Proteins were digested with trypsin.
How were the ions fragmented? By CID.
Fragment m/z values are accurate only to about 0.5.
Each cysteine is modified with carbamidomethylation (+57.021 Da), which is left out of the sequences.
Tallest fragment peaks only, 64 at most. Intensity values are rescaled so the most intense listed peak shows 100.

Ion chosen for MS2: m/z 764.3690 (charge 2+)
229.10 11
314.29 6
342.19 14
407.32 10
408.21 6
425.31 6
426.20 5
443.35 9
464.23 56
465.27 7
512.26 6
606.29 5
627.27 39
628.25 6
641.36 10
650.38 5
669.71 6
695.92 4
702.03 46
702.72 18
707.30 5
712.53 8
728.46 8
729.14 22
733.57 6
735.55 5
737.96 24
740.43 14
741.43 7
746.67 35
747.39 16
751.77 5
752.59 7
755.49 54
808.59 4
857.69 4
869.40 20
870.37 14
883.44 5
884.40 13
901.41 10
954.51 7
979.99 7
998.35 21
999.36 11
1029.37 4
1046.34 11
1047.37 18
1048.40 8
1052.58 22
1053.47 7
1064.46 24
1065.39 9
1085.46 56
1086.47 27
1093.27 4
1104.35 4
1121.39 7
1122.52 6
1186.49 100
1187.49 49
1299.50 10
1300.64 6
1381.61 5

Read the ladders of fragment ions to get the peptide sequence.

A precursor at m/z 764.3690 with charge 2+ means a neutral mass of 1526.723 Da.

For the y series, read from the C-terminus and start from water plus a proton (19.018):
y(n) 407.32: +388.30 = a stretch that the mass alone does not identify
y(n) 464.23: +56.91 = G
y(n) 627.27: +163.04 = Y
y(n) 740.43: +113.16 = L/I
y(n) 869.40: +128.97 = E
y(n) 998.35: +128.95 = E
y(n) 1085.46: +87.11 = S
y(n) 1186.49: +101.03 = T
y(n) 1299.50: +113.01 = L/I
Delta mass, final y ion to intact peptide (MH+): 228.23 = a gap that may be D + L/I, or E + V, or M + P, or N + N (this step gives no order)

In the b series, reading runs from the N-terminus and begins at a proton (1.007):
b(n) 229.10: +228.09 = a gap that may be D + L/I, or E + V, or M + P, or N + N (this step gives no order)
b(n) 342.19: +113.09 = L/I
b(n) 443.35: +101.16 = T
b(n) 901.41: +458.06 = a stretch that the mass alone does not identify
b(n) 1064.46: +163.05 = Y
b(n) 1121.39: +56.93 = G
b(n) 1381.61: +260.22 = a gap that may be E + M, or F + L/I, or L/I + M(+15.99), or P + Y (this step gives no order)
Gap between the last b ion and the whole peptide (MH+, less water): 128.11 = K/Q

What the steps support is [gap 228.09]LTSEELYG[gap 260.22](K/Q); they leave the rest open. I and L are not distinguished.

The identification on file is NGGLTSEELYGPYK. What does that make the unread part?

- NGG: calculated 228.086, observed 228.09
- PY: calculated 260.116, observed 260.22
Peptide mass: 1526.725 Da (calculated).

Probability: 99%
Peaks accounted for:
229.10 → b3
314.29 → a4
342.19 → b4
407.32 → y3
425.31 → b5-H2O
443.35 → b5
464.23 → y4
465.27 → y4 iso1
512.26 → b6-H2O
627.27 → y5
628.25 → y5 iso1
641.36 → y11-H2O 2+ or b7-H2O
650.38 → y11 2+
707.30 → y13 2+
740.43 → y6
741.43 → y6 iso1
755.49 → parent-H2O 2+
869.40 → y7
870.37 → y7 iso1
883.44 → b9-H2O
884.40 → b9-NH3
901.41 → b9
998.35 → y8
999.36 → y8 iso1
1047.37 → b10-NH3
1048.40 → b10-NH3 iso1
1064.46 → b10
1065.39 → b10 iso1
1085.46 → y9
1086.47 → y9 iso1
1104.35 → b11-NH3
1121.39 → b11
1122.52 → b11 iso1
1186.49 → y10
1187.49 → y10 iso1
1299.50 → y11
1300.64 → y11 iso1
1381.61 → b13